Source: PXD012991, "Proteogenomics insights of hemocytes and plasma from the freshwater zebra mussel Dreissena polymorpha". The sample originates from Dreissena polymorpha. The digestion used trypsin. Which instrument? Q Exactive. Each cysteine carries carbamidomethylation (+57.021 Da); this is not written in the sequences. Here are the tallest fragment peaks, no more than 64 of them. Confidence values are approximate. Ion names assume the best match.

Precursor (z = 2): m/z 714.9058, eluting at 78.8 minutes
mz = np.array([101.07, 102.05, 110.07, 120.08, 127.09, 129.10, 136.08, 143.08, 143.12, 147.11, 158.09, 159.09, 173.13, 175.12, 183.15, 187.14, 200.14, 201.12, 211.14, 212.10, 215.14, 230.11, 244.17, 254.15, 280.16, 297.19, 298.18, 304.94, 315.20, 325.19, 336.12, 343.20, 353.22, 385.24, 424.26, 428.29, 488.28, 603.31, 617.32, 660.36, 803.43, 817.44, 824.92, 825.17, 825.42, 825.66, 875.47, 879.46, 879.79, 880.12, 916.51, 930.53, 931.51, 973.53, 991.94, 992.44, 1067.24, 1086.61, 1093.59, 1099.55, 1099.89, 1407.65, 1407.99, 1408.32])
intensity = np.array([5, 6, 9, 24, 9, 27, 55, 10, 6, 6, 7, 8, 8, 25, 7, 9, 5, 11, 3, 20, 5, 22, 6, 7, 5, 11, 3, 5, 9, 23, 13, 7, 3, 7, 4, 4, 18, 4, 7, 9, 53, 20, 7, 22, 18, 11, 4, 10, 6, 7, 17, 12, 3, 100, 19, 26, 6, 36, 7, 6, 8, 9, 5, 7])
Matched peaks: [(175.12, "y1 +R"), (488.28, "y4 +ELA"), (617.32, "y5 +E"), (803.43, "y7 +SV"), (916.51, "y8 +I"), (973.53, "y9 +G"), (1086.61, "y10 +L"), (143.08, "b2 +AA"), (230.11, "b3 +S"), (343.20, "b4 +L"), (158.09, "y1-NH3"), (212.10, "b3-H2O"), (325.19, "b4-H2O"), (315.20, "a4"), (173.13, "int. SL-CO"), (201.12, "int. SL"), (385.24, "int. ASLL"), (102.05, "imm(E)")]
Interpretation: AASLLGISVEELAR [99%]
Modified residues: none
Elemental formula: C62H109N17O21
Intensity explained: 45%
Cleavages seen: 9 of 13
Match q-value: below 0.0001
Protein match: Myosin motor domain-containing protein (DPMN_000729, A0A9D4MHX9)
Residues: 1011-1024
Organism: Dreissena polymorpha
Neutral mass: 1427.797 Da
Order taken from the database: S8-V9, E11-A13